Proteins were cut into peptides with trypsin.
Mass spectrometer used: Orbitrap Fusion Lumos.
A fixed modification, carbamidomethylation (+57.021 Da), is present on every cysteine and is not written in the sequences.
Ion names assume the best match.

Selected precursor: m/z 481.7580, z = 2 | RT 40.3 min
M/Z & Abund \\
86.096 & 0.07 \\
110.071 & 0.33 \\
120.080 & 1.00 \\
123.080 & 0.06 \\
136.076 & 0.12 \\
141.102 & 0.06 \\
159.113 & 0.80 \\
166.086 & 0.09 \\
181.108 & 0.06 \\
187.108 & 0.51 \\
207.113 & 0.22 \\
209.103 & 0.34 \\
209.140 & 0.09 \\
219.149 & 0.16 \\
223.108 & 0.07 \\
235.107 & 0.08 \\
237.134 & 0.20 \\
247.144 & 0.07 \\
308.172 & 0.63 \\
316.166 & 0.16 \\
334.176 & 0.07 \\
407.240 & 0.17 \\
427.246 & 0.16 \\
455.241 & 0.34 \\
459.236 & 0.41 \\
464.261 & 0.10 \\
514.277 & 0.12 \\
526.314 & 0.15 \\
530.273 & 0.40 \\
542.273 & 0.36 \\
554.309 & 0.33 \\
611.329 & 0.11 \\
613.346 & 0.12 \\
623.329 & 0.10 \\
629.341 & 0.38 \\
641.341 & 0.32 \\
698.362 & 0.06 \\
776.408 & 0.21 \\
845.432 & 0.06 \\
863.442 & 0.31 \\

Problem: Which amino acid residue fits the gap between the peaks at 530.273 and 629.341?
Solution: The step is 99.068; valine (V) has residue mass 99.068 and matches it.

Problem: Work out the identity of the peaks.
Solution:
120.080	imm(F)
159.113	a(2)
308.172	internal VAH
187.108	b(2)
459.236	y(4)
530.273	y(5)
629.341	y(6)
209.103	internal AH
455.241	internal FVAH
110.071	imm(H)
641.341	b(6)
863.442	y(8)
207.113	internal SF-CO
776.408	y(7)
237.134	internal HV
407.240	internal VAHV
316.166	b(3)-H2O
219.149	internal FV-CO
613.346	a(6)
623.329	b(6)-H2O
166.086	y(1)
209.140	internal HV-CO
235.107	internal SF
334.176	b(3)
223.108	y(2)
247.144	internal FV
181.108	internal AH-CO
845.432	y(8)-H2O

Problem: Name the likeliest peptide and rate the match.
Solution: VSFVAHVGF
Match confidence: near certain, 99%

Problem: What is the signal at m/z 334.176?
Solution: The ion observed at m/z 334.176 is b(3). It represents the first 3 residues (VSF), charge 1+.

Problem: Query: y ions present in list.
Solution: y1, y2, y4, y5, y6, y7 and y8.